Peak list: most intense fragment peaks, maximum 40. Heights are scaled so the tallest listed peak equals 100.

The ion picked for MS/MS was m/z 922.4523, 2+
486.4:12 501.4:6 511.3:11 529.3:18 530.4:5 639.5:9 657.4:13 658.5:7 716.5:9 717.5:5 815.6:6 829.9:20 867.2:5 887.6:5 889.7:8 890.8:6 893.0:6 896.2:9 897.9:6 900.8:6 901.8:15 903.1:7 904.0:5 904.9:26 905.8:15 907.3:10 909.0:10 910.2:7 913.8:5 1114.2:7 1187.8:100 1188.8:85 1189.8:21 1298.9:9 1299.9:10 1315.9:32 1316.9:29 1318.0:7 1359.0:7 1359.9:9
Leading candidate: SVQDVQPSSTVDDPEIK
Match confidence: good, 90%
Mass error: +2.9 ppm
Assigned peaks:
- y(4)+, 486.4
- y(6)+, 716.5
- y(7)+, 815.6
- y(11)+, 1187.8
- y(12)+, 1315.9
- y(15)++, 829.9
- b(5)+, 529.3
- b(6)+, 657.4
- b(13)+, 1359.0
- y(12)-NH3+, 1298.9
- b(5)-H2O+, 511.3
- b(6)-H2O+, 639.5
- a(5)+, 501.4
- precursor-H2O++, 913.8
- b(5)+ isotope, 530.4
- y(6)+ isotope, 717.5
- y(11)+ isotope, 1188.8
- y(12)+ isotope, 1316.9

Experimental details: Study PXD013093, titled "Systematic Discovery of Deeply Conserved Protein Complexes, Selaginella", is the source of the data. The biological material was derived from Selaginella moellendorffii. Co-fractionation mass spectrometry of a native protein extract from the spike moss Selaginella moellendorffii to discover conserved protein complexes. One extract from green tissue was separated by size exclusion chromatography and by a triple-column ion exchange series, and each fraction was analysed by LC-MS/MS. Conditions of this sample: run type: fraction series; material: green tissue; extract: native protein extract, size exclusion chromatography; fraction: SEC fraction 26. The protease here was trypsin. Run on Orbitrap Fusion Lumos. Fragment masses are of low resolution, good to about 0.5 m/z.